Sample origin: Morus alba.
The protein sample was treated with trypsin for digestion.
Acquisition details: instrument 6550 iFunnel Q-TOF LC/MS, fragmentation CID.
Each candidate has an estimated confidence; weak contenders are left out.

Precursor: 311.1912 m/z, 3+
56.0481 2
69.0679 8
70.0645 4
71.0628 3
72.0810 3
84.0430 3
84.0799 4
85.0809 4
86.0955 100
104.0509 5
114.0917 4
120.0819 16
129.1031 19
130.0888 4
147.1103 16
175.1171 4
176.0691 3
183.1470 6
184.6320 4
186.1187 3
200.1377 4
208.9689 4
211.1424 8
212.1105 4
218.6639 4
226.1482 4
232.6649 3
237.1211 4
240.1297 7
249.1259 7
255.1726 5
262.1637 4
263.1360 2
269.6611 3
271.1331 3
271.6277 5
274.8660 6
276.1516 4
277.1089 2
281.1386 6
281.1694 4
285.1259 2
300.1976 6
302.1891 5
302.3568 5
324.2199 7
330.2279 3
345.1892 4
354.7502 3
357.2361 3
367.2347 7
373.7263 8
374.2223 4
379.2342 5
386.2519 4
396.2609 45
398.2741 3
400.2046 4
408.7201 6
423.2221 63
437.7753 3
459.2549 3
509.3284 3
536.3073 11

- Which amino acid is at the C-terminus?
  Lysine (K).

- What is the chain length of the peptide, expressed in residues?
  8 residues.

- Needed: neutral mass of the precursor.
  930.552 Da, the result of (m/z minus 1.00728) times 3.

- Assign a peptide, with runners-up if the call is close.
  GKPIIFEK - 98%

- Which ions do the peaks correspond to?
  70.0645 imm. P, 84.0430 imm. E-H2O, 84.0799 imm. K-NH3, 86.0955 imm. L/I, 120.0819 imm. F, 129.1031 y1-H2O, 130.0888 y1-NH3, 147.1103 y1, 183.1470 internal PI-CO, 211.1424 internal PI, 255.1726 b5 2+, 276.1516 y2, 373.7263 y6 2+, 379.2342 b4-NH3, 396.2609 b4, 423.2221 y3, 437.7753 y7 2+, 536.3073 y4

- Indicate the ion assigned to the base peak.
  At m/z 86.0955 the ion is imm. L/I, which denotes the immonium ion of leucine or isoleucine.